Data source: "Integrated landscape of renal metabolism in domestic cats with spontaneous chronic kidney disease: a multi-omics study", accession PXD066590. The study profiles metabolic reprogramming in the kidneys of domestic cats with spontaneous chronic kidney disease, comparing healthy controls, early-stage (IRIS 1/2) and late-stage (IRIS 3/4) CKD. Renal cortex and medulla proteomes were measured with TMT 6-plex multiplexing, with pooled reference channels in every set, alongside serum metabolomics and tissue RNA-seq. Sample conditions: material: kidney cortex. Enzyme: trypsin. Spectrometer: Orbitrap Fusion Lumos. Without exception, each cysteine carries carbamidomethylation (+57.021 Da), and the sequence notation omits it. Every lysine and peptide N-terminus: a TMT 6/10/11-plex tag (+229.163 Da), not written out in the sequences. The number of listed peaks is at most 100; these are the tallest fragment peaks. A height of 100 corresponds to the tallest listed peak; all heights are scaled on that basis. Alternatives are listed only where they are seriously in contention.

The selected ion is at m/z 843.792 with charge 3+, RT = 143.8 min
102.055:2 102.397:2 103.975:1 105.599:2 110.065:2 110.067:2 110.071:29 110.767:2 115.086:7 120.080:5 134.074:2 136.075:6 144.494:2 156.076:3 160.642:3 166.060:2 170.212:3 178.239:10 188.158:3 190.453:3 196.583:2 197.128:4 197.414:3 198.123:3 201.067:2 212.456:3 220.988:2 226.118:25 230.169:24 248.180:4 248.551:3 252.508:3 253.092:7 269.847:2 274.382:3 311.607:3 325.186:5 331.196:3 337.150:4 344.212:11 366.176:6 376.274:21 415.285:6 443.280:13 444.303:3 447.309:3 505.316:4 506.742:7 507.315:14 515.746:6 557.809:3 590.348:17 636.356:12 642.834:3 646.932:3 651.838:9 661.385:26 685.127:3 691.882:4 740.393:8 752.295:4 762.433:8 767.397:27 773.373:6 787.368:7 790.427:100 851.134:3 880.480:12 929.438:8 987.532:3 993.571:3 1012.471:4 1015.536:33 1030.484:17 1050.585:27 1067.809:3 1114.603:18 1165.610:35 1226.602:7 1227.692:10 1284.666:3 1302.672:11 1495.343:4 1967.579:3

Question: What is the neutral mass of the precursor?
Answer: 2528.354 Da, obtained as 3 × (m/z − 1.00728).

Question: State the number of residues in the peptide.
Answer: It has 18 residues.

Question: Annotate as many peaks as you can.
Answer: 376.274 [y1 +K], 507.315 [y2 +M], 636.356 [y3 +E], 767.397 [y4 +M], 880.480 [y5 +I], 993.571 [y6 +L], 1050.585 [y7 +G], 1165.610 [y8 +N[Deamidated]], 1302.672 [y9 +H], 651.838 [y9^2], 344.212 [b1 +N], 443.280 [b2 +V], 590.348 [b3 +F], 661.385 [b4 +A], 790.427 [b5 +E], 1015.536 [b7 +PQ], 1114.603 [b8 +V], 1227.692 [b9 +L], 740.393 [b11^2 +HN[Deamidated]], 1284.666 [y9-H2O], 642.834 [y9-H2O^2], 415.285 [a2], 762.433 [a5], 198.123 [internal PQ-CO], 226.118 [internal PQ], 253.092 [internal HN[Deamidated]], 325.186 [internal PQV], 366.176 [internal LHN[Deamidated]], 102.055 [immonium E], 110.071 [immonium H], 120.080 [immonium F], 230.169 [intact tag]

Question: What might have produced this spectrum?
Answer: NVFAEPQVLHN[Deamidated]GLIMEMK
Confidence: 0.99
Close rivals: none in contention

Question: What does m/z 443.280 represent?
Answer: You are looking at b2 at m/z 443.280, which corresponds to the first 2 residues (NV), charge 1+.